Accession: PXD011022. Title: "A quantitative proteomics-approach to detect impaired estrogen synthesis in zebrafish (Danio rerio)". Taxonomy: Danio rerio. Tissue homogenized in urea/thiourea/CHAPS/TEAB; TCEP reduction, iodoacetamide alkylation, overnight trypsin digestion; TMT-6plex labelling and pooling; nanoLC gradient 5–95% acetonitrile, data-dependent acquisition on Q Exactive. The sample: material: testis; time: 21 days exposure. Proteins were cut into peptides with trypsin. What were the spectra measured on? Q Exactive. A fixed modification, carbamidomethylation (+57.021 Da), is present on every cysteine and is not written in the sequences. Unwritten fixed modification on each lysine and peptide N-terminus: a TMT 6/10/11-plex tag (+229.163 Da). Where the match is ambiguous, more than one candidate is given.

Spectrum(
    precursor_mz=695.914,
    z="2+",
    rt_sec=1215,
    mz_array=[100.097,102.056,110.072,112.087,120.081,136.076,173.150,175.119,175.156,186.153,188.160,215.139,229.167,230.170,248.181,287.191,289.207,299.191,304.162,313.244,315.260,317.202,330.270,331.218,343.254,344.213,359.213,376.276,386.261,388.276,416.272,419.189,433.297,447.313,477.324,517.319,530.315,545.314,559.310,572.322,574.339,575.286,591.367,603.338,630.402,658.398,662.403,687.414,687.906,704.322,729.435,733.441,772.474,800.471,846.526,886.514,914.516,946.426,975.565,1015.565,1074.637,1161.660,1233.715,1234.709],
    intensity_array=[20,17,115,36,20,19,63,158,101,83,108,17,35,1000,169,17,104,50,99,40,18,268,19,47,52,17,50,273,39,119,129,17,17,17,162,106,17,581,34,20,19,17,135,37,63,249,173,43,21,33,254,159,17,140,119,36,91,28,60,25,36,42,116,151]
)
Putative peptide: SVELAANTK
ID confidence: 99%
PTMs: only the fixed ones | Chemical formula: C55[13C]8H109N13[15N]2O19 | Bonds covered: 8 of 8 | Source protein: transketolase (tktb, Q6PHI8)
Peak assignments: 376.276 is y1, 477.324 is y2, 591.367 is y3, 662.403 is y4, 733.441 is y5, 846.526 is y6, 975.565 is y7, 1074.637 is y8, 317.202 is b1, 416.272 is b2, 545.314 is b3, 658.398 is b4, 729.435 is b5, 800.471 is b6, 914.516 is b7, 1015.565 is b8, 574.339 is y3-NH3, 289.207 is a1, 388.276 is a2, 517.319 is a3, 630.402 is a4, 772.474 is a6, 102.056 is immonium E, 230.170 is tag ion